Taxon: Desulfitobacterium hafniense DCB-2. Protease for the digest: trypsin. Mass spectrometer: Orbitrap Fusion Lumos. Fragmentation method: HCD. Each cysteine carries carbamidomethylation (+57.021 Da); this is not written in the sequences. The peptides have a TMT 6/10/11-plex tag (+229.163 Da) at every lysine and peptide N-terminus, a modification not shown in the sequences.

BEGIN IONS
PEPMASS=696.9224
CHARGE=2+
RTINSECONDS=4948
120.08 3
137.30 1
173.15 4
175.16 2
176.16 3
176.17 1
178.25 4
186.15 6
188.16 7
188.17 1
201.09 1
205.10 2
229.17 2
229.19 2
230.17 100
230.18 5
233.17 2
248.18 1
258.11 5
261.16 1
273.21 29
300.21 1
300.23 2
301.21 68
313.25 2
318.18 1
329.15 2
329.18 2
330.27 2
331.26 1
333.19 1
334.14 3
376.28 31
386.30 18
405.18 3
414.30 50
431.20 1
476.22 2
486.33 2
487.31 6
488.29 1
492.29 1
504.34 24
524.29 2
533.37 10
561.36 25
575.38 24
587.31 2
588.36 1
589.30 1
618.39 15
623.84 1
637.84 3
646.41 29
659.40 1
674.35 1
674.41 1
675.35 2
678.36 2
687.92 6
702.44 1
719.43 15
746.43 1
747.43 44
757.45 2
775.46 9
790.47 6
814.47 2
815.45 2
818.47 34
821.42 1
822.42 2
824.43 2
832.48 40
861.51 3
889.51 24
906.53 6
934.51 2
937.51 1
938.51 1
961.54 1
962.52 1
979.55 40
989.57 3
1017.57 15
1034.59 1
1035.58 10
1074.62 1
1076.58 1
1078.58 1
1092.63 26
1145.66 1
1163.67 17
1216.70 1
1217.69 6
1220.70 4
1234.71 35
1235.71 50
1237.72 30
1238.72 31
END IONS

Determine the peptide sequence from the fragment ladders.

The precursor m/z of 696.9224 at charge 2+ translates to a neutral mass of 1391.830 Da.

y series, C-terminal end first, starting from the mass of water plus a proton (19.018):
y1 376.28: +357.26 = K(+229.16)
y2 504.34: +128.06 = Q
y3 575.38: +71.04 = A
y4 646.41: +71.03 = A
y5 775.46: +129.05 = E
y6 832.48: +57.02 = G
y7 979.55: +147.07 = F
y8 1092.63: +113.08 = L/I
MH+ - last y ion: 300.21 = A with the terminal +229.16

Take a proton (1.007) as the start and read the b series from the N-terminus:
b1 301.21: +300.20 = A with the terminal +229.16
b2 414.30: +113.09 = L/I
b3 561.36: +147.06 = F
b4 618.39: +57.03 = G
b5 747.43: +129.04 = E
b6 818.47: +71.04 = A
b7 889.51: +71.04 = A
b8 1017.57: +128.06 = Q
Difference between MH+ less water and the last b ion: 357.26 = K(+229.16)

matched_peptide = ALFGEAAQK; calculated_mass = 1391.818 Da. The masses do not tell L from I, so that choice is not read from the ladders.

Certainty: 0.99
Fragment ions: F immonium = 120.08, internal-EA = 201.09, internal-FG = 205.10, whole tag = 230.17, internal-LF-CO = 233.17, internal-GEA = 258.11, internal-LF = 261.16, a1 = 273.21, b1 = 301.21, internal-LFG = 318.18, internal-GEAA = 329.15, internal-FGE = 334.14, y1 = 376.28, a2 = 386.30, internal-FGEA = 405.18, b2 = 414.30, y2-H2O = 486.33, y2-NH3 = 487.31, y2 = 504.34, a3 = 533.37, b3 = 561.36, y3 = 575.38, b4 = 618.39, y4 = 646.41, prec-H2O²⁺ = 687.92, a5 = 719.43, b5 = 747.43, y5-H2O = 757.45, y5 = 775.46, a6 = 790.47, y6-H2O = 814.47, y6-NH3 = 815.45, b6 = 818.47, y6 = 832.48, a7 = 861.51, b7 = 889.51, y7-H2O = 961.54, y7-NH3 = 962.52, y7 = 979.55, a8 = 989.57, b8 = 1017.57, y8-H2O = 1074.62, y8 = 1092.63